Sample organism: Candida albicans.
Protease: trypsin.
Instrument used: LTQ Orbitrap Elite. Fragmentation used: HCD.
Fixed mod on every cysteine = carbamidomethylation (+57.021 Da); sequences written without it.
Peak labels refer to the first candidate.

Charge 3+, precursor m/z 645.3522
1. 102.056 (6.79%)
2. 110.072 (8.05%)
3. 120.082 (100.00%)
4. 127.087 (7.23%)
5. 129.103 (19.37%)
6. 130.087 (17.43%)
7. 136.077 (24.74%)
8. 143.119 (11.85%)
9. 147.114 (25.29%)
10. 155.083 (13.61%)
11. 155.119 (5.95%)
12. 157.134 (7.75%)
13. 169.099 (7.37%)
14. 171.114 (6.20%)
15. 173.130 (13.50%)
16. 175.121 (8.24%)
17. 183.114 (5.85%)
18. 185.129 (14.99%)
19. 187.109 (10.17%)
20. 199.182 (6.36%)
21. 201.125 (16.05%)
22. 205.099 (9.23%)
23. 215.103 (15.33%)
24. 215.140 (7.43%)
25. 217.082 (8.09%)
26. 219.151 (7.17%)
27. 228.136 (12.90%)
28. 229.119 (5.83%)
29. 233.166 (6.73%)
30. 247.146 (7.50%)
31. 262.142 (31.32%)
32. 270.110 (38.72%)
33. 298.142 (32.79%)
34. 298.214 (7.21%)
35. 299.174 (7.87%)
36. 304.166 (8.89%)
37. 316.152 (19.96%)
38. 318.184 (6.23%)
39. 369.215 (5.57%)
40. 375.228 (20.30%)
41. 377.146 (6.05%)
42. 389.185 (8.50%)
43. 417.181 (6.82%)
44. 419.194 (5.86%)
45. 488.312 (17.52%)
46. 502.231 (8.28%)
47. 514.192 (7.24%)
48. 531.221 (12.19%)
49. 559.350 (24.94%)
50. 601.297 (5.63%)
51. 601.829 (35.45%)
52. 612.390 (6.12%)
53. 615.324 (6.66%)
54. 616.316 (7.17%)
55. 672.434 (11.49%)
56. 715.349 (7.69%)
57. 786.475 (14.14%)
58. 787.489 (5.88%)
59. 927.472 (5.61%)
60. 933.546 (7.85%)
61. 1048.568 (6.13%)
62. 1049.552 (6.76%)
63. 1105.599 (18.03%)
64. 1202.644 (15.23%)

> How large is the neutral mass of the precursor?
1933.035 Da = 3 × (m/z − 1.00728).

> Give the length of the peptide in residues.
18 residues in total.

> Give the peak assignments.
120.082,imm. F
127.087,internal-PG-CO
129.103,y1-H2O+
130.087,y1-NH3+
143.119,internal-GL-CO
147.114,y1+
155.083,internal-PG
157.134,internal-LA-CO
171.114,internal-GL
173.130,internal-TV-CO
183.114,internal-TV-H2O
185.129,internal-LA
187.109,a2+
201.125,internal-TV
205.099,internal-FG
215.103,b2+
217.082,internal-DT
219.151,internal-VF-CO
228.136,internal-NL
229.119,internal-LD
247.146,internal-VF
262.142,y2+
270.110,internal-PGD
298.142,b3-H2O+
298.214,internal-LAL
299.174,internal-NLA
304.166,internal-VFG
316.152,b3+
318.184,internal-FGL
375.228,y3+
377.146,internal-DFN
417.181,internal-PGDF
488.312,y4+
531.221,internal-PGDFN
559.350,y5+
601.297,b6-H2O+
601.829,y11++
672.434,y6+
786.475,y7+
933.546,y8+
1048.568,y9+
1105.599,y10+
1202.644,y11+

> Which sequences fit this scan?
  VDTVFGLPGDFNLALLDK: 99%